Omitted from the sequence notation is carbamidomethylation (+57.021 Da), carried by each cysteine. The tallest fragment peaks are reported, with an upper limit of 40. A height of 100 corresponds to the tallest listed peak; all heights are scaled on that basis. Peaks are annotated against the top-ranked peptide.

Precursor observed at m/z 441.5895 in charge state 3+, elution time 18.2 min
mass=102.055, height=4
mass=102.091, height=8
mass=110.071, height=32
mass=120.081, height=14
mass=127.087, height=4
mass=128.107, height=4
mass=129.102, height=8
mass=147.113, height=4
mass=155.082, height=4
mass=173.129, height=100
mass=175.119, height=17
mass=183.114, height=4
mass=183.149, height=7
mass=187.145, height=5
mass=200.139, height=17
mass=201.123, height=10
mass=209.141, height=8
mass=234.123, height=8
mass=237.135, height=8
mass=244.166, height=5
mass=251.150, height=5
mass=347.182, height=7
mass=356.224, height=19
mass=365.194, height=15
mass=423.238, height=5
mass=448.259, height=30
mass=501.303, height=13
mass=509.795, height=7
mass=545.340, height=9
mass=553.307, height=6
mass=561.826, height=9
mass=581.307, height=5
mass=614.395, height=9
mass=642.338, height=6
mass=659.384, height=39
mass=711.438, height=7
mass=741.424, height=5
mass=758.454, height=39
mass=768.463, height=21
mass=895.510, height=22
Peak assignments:
- immonium H, 110.07
- a2, 173.13
- y1, 175.12
- b2-H2O, 183.11
- b2, 201.12
- HV-CO internal, 209.14
- HV internal, 237.14
- IH internal, 251.15
- NIH internal, 365.19
- y8++, 448.26
- y5, 545.34
- y10-NH3++, 553.31
- y10++, 561.83
- y6, 659.38
- y7-NH3, 741.42
- y7, 758.45
- y8, 895.51
Top candidate: SLNIHVNGTLVR
Confidence: confident, 99%
Elemental formula: C57H99N19O17
Precursor mass error: +0.0 ppm
Explained intensity: 65%
Protein match: DNA replication licensing factor MCM7 (MCM7, P38132)
Protein positions: 330-341
Order not shown by the fragments: S1-L2, N3-I4, G8-V11

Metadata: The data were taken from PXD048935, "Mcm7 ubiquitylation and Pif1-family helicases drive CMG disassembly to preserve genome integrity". In terms of species, the sample is from Saccharomyces cerevisiae. Conditions of this sample: strain: W303 background; material: cell extract immunoprecipitate; time: mid S-phase; extract: IgG immunoprecipitation, gel lane cut into 40 slices. Enzymatic digestion was performed using trypsin. The spectra were recorded on Orbitrap Exploris 480.